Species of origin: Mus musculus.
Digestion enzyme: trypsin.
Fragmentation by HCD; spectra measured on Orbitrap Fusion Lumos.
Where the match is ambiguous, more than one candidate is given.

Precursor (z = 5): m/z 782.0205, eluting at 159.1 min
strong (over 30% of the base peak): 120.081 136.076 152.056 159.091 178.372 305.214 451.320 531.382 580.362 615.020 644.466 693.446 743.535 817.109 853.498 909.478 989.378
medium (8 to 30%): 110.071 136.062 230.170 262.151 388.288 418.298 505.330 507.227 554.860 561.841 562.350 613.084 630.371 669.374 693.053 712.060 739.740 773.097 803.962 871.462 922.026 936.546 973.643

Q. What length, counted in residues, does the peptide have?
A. The peptide has 26 residues.

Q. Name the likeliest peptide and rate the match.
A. [+304.2071]-GK[+304.2071]QEAHFSLVHYAGTVDYNIMGWLEK[+304.2071]
Confidence: 99%

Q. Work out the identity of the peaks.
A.
m/z 110.07: immonium H
m/z 120.08: immonium F
m/z 136.08: immonium Y
m/z 159.09: immonium W
m/z 305.21: tag ion
m/z 451.32: y1
m/z 561.84: b5²⁺
m/z 562.35: y2-H2O
m/z 580.36: y2
m/z 615.02: b11³⁺
m/z 630.37: b6²⁺
m/z 669.37: b12³⁺
m/z 693.05: b13³⁺
m/z 693.45: y3
m/z 712.06: b14³⁺
m/z 803.96: b9²⁺
m/z 817.11: b17³⁺
m/z 853.50: b10²⁺
m/z 871.46: b18³⁺
m/z 909.48: b19³⁺
m/z 922.03: b11²⁺
m/z 936.55: y5

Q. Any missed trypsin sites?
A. Cleavage was missed after K2, for a total of 1.

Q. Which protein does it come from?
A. Myosin-6 (Myh6, Q02566), residues 572 to 597.

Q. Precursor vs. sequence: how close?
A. The m/z calculates to 782.0224, so the error is -2.4 ppm.

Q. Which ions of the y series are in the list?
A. y1, y2, y3 and y5.